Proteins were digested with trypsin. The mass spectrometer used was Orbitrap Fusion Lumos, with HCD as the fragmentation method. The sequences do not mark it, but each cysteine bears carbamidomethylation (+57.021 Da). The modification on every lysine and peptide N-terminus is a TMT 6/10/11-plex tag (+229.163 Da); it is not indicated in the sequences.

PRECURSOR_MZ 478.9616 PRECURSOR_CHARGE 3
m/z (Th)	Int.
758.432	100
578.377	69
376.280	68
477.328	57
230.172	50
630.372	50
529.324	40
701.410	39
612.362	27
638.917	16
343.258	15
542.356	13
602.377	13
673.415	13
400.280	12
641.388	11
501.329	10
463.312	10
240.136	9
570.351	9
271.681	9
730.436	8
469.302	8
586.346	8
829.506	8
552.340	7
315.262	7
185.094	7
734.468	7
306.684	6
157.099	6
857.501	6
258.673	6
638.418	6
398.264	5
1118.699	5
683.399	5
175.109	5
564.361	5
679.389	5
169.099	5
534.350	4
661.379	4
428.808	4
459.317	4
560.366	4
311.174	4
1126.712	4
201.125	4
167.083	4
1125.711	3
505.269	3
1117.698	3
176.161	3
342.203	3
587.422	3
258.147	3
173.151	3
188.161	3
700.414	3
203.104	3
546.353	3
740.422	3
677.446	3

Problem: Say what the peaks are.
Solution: 157.099 int GV | 175.109 int TT-CO | 185.094 int TT-H2O | 201.125 int VT | 203.104 int TT | 230.172 intact tag | 240.136 int GVT-H2O | 258.147 int GVT | 315.262 a1 | 343.258 b1 | 376.280 y1 | 400.280 b2 | 459.317 y2-H2O | 477.328 y2 | 501.329 a3 | 529.324 b3 | 560.366 y3-H2O | 578.377 y3 | 602.377 a4 | 612.362 b4-H2O | 630.372 b4 | 673.415 a5 | 677.446 y4 | 683.399 b5-H2O | 701.410 b5 | 730.436 a6 | 734.468 y5 | 740.422 b6-H2O | 758.432 b6 | 829.506 a7 | 857.501 b7

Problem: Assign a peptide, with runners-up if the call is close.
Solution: LGETAGVTTK
Posterior probability: 99%